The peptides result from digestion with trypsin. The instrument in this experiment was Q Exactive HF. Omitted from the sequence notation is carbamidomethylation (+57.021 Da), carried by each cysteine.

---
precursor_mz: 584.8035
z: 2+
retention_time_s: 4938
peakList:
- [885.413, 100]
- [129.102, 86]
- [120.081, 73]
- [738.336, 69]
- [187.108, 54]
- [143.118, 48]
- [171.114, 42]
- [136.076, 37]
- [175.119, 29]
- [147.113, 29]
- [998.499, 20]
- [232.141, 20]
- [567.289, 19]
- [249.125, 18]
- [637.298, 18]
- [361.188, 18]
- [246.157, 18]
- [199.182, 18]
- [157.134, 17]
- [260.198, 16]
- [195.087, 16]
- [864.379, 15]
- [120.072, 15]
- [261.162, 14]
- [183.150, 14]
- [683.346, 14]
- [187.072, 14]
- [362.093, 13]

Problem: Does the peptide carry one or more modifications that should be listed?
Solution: No, none to report.

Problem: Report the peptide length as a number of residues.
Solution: Residues: 10.

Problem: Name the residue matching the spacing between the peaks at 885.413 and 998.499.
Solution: The residue matching the gap of 113.086 is leucine or isoleucine (L/I), residue mass 113.084.

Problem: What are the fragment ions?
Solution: 175.12 y1; 232.14 y2; 361.19 y3; 637.30 y5; 738.34 y6; 885.41 y7; 998.50 y8; 171.11 b2; 143.12 a2; 187.07 EG internal; 249.13 FT internal; 261.16 IF internal; 120.08 Imm-F

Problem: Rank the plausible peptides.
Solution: GIIFTFEEGR [confident, 99%]

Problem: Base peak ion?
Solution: The ion y7 accounts for m/z 885.413: the last 7 residues (FTFEEGR), charge 1+.

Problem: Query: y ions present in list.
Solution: y1, y2, y3, y5, y6, y7 and y8.

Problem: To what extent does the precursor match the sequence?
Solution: From the calculated m/z, 584.8035, an error of 0.0 ppm follows.